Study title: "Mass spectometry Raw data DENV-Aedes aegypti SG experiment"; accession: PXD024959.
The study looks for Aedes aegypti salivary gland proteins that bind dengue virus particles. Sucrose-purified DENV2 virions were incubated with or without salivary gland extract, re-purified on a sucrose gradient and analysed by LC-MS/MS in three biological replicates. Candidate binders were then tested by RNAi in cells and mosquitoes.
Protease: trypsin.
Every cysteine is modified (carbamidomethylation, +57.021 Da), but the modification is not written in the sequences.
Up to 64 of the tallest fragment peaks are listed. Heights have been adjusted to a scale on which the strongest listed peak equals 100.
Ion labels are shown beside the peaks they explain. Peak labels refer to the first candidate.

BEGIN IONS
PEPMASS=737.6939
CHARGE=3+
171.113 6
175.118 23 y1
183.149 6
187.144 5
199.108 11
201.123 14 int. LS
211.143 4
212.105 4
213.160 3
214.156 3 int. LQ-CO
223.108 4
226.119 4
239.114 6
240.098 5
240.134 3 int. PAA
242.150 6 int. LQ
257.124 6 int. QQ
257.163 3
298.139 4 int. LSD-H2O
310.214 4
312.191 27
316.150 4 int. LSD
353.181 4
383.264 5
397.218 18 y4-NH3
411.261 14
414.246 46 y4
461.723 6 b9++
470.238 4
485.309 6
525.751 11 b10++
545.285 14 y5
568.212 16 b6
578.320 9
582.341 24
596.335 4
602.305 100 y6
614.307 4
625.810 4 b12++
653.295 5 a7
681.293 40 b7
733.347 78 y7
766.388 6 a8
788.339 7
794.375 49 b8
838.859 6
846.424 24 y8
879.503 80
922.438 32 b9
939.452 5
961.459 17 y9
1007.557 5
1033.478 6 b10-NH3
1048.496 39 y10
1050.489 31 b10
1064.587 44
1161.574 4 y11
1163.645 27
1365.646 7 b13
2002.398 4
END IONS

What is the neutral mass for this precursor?
2210.060 Da = 3 × (m/z − 1.00728).

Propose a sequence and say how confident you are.
DGGSHNILQQLSDIMGMPAAR
ID confidence: very high
Runners-up: none